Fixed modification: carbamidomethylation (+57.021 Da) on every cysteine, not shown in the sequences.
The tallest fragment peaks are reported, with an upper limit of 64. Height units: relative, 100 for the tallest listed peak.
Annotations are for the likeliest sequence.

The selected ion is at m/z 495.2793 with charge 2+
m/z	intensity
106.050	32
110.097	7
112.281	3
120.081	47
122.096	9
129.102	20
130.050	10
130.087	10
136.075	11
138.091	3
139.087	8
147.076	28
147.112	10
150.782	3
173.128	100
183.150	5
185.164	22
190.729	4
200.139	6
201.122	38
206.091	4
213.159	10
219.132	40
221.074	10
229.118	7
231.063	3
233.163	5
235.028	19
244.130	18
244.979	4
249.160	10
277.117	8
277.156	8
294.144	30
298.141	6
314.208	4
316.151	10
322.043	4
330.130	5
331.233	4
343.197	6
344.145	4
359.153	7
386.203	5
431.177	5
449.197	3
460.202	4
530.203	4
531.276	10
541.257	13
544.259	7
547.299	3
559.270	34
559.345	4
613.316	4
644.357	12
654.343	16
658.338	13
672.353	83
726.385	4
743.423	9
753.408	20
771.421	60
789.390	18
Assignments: 106.050 [y1 +S]; 219.132 [y2 +I]; 244.130 [b2 +KD]; 359.153 [b3 +D]; 460.202 [b4 +T]; 559.270 [b5 +V]; 672.353 [b6 +I]; 771.421 [b7 +V]; 201.122 [y2-H2O]; 541.257 [b5-H2O]; 654.343 [b6-H2O]; 753.408 [b7-H2O]; 531.276 [a5]; 644.357 [a6]; 743.423 [a7]; 314.208 [internal TVI]; 316.151 [internal DTV]; 431.177 [internal DDTV]
Best hit: KDDTVIVIS
Estimated probability: 99%
Modifications: none
Error: -0.0 ppm
Intensity explained: 44%
Cleavage: one end was not made by the enzyme

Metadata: Proteins were cut into peptides with trypsin. The instrument in this experiment was Q Exactive. The software merged each recognised isotope cluster into one peak at charge 1.